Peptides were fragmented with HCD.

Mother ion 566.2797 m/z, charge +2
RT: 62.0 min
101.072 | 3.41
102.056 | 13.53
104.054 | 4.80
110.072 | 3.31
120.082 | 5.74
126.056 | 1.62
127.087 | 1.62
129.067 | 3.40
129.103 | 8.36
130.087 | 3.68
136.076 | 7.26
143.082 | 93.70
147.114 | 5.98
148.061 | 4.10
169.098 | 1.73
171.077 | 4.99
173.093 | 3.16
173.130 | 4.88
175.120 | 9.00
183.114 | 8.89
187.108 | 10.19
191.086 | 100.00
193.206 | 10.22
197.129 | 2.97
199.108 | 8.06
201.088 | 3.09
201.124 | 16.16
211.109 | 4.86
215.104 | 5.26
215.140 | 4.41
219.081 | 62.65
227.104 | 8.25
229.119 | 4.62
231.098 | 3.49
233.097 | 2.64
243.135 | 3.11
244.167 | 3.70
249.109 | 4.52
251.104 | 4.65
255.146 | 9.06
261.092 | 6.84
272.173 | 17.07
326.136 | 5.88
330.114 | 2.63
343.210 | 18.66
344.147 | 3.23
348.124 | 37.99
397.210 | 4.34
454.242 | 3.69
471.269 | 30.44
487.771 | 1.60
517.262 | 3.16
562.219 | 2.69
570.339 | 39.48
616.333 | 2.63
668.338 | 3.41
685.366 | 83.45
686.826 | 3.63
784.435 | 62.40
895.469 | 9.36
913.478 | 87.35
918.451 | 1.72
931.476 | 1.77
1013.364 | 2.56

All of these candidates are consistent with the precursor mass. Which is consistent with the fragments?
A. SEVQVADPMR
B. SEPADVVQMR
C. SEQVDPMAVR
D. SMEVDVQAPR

The answer is D. b and y ion matches: 1 for A, 1 for B, 1 for C and 11 for D.

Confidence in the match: secure, 99%
Peak identities:
175.120,y1+
272.173,y2+
343.210,y3+
471.269,y4+
570.339,y5+
685.366,y6+
784.435,y7+
913.478,y8+
219.081,b2+
348.124,b3+
562.219,b5+
255.146,y2-NH3+
454.242,y4-NH3+
668.338,y6-NH3+
895.469,y8-H2O+
330.114,b3-H2O+
191.086,a2+
169.098,internal AP
187.108,internal VD-CO
201.124,internal EV-CO
211.109,internal EV-H2O
215.104,internal VD
229.119,internal EV
233.097,internal ME-CO
261.092,internal ME
326.136,internal EVD-H2O
344.147,internal EVD
101.072,immonium Q
102.056,immonium E
104.054,immonium M